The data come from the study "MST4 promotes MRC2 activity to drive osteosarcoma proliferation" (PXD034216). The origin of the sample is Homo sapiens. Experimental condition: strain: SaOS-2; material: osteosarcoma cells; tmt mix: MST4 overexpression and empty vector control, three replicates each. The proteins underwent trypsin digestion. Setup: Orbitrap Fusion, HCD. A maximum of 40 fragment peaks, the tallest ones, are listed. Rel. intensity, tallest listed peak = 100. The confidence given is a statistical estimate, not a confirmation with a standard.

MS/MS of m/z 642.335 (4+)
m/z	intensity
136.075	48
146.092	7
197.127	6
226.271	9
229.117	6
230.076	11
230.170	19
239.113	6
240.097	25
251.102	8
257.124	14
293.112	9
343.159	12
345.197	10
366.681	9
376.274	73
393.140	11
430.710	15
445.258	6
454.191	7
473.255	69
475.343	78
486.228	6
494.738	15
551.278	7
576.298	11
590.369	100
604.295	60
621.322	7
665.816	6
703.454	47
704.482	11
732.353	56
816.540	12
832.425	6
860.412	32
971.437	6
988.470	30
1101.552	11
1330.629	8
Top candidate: [TMT6plex]-DQMQQQLNDYEQLLDVK[TMT6plex] [0.99]
Bond coverage: 13 of 16; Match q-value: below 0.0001; From protein: Lamin-B1 (LMNB1, P20700); Species: Homo sapiens; Order not fixed by the main ion series: N8-D9, Y10-Q12
Matched peaks: [(590.37, "y3+"), (475.34, "y2+"), (376.27, "y1+"), (473.26, "b2+"), (604.30, "b3+"), (732.35, "b4+"), (136.08, "immonium Y"), (703.45, "y4+"), (860.41, "b5+"), (988.47, "b6+"), (230.17, "whole tag"), (257.12, "int QQ"), (343.16, "int LND"), (816.54, "y5+"), (1101.55, "b7+"), (576.30, "a3+"), (230.08, "int ND"), (393.14, "int NDY"), (345.20, "b1+"), (293.11, "int YE"), (1330.63, "b9+"), (971.44, "b6-NH3+"), (229.12, "int LD"), (445.26, "a2+")]